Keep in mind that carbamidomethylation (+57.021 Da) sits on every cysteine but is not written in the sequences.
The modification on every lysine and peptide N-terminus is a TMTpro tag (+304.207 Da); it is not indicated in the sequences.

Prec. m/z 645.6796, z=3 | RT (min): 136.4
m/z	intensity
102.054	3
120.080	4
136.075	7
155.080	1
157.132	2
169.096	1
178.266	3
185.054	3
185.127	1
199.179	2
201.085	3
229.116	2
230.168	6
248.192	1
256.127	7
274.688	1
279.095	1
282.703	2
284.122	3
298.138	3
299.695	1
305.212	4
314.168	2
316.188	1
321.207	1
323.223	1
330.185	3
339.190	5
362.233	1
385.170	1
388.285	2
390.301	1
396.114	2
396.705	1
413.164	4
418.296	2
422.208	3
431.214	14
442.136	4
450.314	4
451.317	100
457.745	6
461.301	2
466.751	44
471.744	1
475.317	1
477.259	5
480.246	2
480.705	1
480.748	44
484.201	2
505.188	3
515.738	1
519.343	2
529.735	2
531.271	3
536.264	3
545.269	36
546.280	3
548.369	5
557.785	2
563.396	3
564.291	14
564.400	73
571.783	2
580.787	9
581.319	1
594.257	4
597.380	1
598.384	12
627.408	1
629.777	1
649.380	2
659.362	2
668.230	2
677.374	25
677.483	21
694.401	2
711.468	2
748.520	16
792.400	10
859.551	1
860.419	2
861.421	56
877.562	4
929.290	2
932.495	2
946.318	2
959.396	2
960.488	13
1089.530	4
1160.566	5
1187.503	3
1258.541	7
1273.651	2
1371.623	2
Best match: GDSLDS[Phospho]VEALIK (0.50) / GDSLDS[Phospho]VEALLK (0.50)
What each peak is for the leading candidate: imm E at 102.054; internal AL-28 at 157.132; internal AL at 185.127; internal EA at 201.085; internal LD at 229.116; y2(2+) at 282.703; tag ion at 305.212; internal EAL at 314.168; b1 at 362.233; internal LDS[Phospho] at 396.114; y1 at 451.317; b2 at 477.259; b3-18 at 546.280; b3 at 564.291; y2 at 564.400; a4 at 649.380; b4-18 at 659.362; b4 at 677.374; y3 at 677.483; y4 at 748.520; b5 at 792.400; y5-18 at 859.551; b6-98 at 861.421; y5 at 877.562; b6 at 959.396; b7-98 at 960.488; b8-98 at 1089.530; b9-98 at 1160.566; b8 at 1187.503; b9 at 1258.541; b10-98 at 1273.651; b10 at 1371.623

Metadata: Recorded for this sample: fraction: 6. The peptides result from digestion with trypsin. Precursor fragmentation: HCD.